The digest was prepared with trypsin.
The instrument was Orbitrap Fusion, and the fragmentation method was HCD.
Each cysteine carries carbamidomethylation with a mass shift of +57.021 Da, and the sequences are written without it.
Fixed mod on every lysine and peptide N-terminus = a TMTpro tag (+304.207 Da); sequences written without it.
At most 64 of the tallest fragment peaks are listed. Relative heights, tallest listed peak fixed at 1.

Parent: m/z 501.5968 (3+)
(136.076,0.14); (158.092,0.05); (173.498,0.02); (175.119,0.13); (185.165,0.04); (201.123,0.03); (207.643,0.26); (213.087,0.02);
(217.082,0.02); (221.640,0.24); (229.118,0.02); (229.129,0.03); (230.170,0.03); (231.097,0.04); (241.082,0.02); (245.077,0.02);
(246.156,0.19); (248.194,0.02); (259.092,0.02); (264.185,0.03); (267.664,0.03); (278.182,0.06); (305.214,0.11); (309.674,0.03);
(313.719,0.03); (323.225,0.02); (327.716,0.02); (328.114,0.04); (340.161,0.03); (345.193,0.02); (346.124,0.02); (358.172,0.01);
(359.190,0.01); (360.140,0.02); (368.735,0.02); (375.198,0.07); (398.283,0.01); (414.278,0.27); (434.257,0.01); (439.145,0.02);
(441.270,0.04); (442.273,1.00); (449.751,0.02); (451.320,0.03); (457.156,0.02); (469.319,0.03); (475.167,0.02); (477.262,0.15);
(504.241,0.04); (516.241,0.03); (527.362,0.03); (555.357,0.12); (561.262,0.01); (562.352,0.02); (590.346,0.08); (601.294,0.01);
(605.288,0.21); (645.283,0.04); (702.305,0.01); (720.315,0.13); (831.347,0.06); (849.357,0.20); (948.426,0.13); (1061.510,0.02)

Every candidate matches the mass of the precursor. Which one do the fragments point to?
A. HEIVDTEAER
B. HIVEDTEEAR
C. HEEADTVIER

B, i.e. HIVEDTEEAR.

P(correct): 99%
Peak labels: 158.092 y1-NH3, 175.119 y1, 201.123 internal VE-CO, 213.087 internal TE-H2O, 217.082 internal DT, 221.640 b1^2, 229.118 internal VE, 229.129 y2-NH3, 231.097 internal TE, 241.082 internal EE-H2O, 245.077 internal ED, 246.156 y2, 259.092 internal EE, 278.182 b2^2, 305.214 whole tag, 327.716 b3^2, 328.114 internal EDT-H2O, 346.124 internal EDT, 358.172 y3-NH3, 360.140 internal TEE, 375.198 y3, 414.278 a1, 442.273 b1, 449.751 b5^2, 475.167 internal EDTE, 504.241 y4, 527.362 a2, 555.357 b2, 605.288 y5, 702.305 y6-H2O, 720.315 y6, 831.347 y7-H2O, 849.357 y7, 948.426 y8, 1061.510 y9